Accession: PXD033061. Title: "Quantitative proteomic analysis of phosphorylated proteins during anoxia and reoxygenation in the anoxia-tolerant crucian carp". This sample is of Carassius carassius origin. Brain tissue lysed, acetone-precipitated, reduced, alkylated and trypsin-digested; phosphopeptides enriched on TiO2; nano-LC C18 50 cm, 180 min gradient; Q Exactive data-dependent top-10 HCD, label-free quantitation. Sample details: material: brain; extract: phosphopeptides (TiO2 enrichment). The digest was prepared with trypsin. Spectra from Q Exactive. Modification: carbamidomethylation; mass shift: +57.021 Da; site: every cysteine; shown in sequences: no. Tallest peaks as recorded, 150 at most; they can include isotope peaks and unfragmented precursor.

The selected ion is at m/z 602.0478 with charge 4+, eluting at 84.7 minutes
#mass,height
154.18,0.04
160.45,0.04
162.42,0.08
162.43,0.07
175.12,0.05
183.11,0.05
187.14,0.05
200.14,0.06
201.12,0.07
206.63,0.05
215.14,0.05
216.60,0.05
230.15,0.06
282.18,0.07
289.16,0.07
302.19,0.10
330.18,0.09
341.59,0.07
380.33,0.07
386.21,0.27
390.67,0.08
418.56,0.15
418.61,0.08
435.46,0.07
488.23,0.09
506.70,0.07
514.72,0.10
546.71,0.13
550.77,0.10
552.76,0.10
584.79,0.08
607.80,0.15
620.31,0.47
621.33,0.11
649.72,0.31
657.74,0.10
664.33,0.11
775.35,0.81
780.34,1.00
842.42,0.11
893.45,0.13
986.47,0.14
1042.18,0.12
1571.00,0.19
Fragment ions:
mz,ion
175.12,y1
289.16,y2
386.21,y3
620.31,y5
780.34,y6
390.67,y6 2+
893.45,y7
550.77,b10 2+
607.80,b11 2+
664.33,b12 2+
Candidate: KHLYTLDGGDNINALCFSPNR (high, 90%)
Mods: only the fixed ones | Molecular formula: C104H161N31O33S | Calculated monoisotopic mass: 2404.1594 Da | Mass error: +1.1 ppm | Intensity explained: 39% | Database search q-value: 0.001